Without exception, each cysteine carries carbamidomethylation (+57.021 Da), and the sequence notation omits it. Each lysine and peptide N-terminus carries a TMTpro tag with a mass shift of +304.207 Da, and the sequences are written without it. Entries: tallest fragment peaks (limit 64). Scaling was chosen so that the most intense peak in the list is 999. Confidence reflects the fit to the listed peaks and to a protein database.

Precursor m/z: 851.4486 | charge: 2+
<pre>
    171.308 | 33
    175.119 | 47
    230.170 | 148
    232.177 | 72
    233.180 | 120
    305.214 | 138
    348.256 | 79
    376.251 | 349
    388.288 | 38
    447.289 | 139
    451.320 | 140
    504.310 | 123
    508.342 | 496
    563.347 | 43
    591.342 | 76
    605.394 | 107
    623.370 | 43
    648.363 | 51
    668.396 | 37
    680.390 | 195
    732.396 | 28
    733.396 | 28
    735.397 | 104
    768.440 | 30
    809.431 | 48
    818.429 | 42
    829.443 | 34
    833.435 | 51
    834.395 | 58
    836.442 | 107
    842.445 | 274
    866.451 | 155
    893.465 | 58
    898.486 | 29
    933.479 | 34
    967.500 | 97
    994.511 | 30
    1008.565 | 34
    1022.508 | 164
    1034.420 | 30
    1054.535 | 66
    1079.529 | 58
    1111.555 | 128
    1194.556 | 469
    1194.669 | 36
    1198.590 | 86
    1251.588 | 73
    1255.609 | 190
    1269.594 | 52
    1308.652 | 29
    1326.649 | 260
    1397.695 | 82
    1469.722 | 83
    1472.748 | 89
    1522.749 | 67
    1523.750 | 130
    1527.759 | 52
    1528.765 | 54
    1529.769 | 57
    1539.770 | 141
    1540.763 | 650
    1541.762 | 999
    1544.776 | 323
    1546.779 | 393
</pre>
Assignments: 451.320 (y1 +K), 508.342 (y2 +G), 623.370 (y3 +D), 680.390 (y4 +G), 809.431 (y5 +E), 866.451 (y6 +G), 967.500 (y7 +T), 1054.535 (y8 +S), 1111.555 (y9 +G), 1198.590 (y10 +S), 1255.609 (y11 +G), 1326.649 (y12 +A), 376.251 (b1 +A), 447.289 (b2 +A), 504.310 (b3 +G), 591.342 (b4 +S), 648.363 (b5 +G), 735.397 (b6 +S), 836.442 (b7 +T), 893.465 (b8 +G), 1022.508 (b9 +E), 1079.529 (b10 +G), 1194.556 (b11 +D), 1251.588 (b12 +G), 818.429 (b7-H2O), 348.256 (a1), 563.347 (a4), 994.511 (a9), 842.445 (prec-H2O++), 305.214 (cleaved tag)
Proposed sequence: AAGSGSTGEGDGK (99%)
Chemical formula: C57[13C]14H118N16[15N]4O27 | Monoisotopic mass: 1700.8826 Da | Explained intensity: 50% | Bond coverage: 12 of 12 | Taxon: Mus musculus | Measured neutral mass: 1700.883 Da | Termini: one end was not made by the enzyme

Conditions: The sample was obtained from Mus musculus. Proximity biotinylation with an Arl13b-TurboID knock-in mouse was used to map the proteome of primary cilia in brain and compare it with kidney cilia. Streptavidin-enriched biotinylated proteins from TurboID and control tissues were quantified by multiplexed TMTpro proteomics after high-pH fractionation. Recorded for this sample: extract: streptavidin-enriched biotinylated proteins; fraction: fraction 3. Cleavage enzyme: trypsin. Fragmentation was carried out by HCD.